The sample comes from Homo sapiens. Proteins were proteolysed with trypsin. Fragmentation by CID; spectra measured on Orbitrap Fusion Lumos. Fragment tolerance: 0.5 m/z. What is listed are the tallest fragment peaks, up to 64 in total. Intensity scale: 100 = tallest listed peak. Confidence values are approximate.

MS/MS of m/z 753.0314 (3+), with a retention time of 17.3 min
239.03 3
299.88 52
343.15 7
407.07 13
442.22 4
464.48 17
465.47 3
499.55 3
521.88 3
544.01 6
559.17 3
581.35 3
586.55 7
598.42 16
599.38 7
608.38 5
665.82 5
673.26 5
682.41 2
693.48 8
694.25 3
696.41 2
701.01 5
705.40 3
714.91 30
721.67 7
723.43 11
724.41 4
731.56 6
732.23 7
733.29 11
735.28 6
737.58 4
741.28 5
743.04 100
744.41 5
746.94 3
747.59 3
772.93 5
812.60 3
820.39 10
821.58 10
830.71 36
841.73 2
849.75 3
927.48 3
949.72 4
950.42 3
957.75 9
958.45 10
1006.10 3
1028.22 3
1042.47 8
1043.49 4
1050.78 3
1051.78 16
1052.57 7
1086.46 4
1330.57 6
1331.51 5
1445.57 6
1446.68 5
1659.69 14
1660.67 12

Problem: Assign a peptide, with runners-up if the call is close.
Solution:
1. [TMT6plex]-EAENFHEEDDVDVRPAR (confidence 99%)

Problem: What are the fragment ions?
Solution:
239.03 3 ?
299.88 52 y_5 2+
343.15 7 y_3
407.07 13 y_7 2+
442.22 4 ?
464.48 17 y_8 2+
465.47 3 ?
499.55 3 ?
521.88 3 y_9 2+
544.01 6 ?
559.17 3 b_3
581.35 3 y_5-NH3
586.55 7 y_10 2+
598.42 16 y_5
599.38 7 ?
608.38 5 b_8 2+
665.82 5 b_9 2+
673.26 5 b_4
682.41 2 ?
693.48 8 ?
694.25 3 ?
696.41 2 y_6-NH3
701.01 5 ?
705.40 3 ?
714.91 30 ?
721.67 7 ?
723.43 11 b_10 2+
724.41 4 ?
731.56 6 ?
732.23 7 ?
733.29 11 ?
735.28 6 ?
737.58 4 ?
741.28 5 ?
743.04 100 ?
744.41 5 ?
746.94 3 ?
747.59 3 ?
772.93 5 b_11 2+
812.60 3 y_7
820.39 10 b_5
821.58 10 b_12-H2O 2+
830.71 36 b_12 2+
841.73 2 ?
849.75 3 ?
927.48 3 y_8
949.72 4 ?
950.42 3 y_16 2+
957.75 9 b_14 2+
958.45 10 ?
1006.10 3 ?
1028.22 3 ?
1042.47 8 y_9
1043.49 4 y_9 isotope
1050.78 3 ?
1051.78 16 ?
1052.57 7 ?
1086.46 4 b_7
1330.57 6 b_9
1331.51 5 b_9 isotope
1445.57 6 b_10
1446.68 5 b_10 isotope
1659.69 14 b_12
1660.67 12 b_12 isotope

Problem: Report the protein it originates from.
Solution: Nexilin (NEXN, Q0ZGT2), residues 485 to 501.

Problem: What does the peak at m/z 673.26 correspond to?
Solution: The peak at m/z 673.26 is assigned to b_4, which represents the first 4 residues (EAEN), charge 1+.

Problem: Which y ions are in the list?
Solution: y3, y5, y7, y8, y9, y10 and y16.

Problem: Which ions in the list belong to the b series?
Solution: b3, b4, b5, b7, b8, b9, b10, b11, b12 and b14.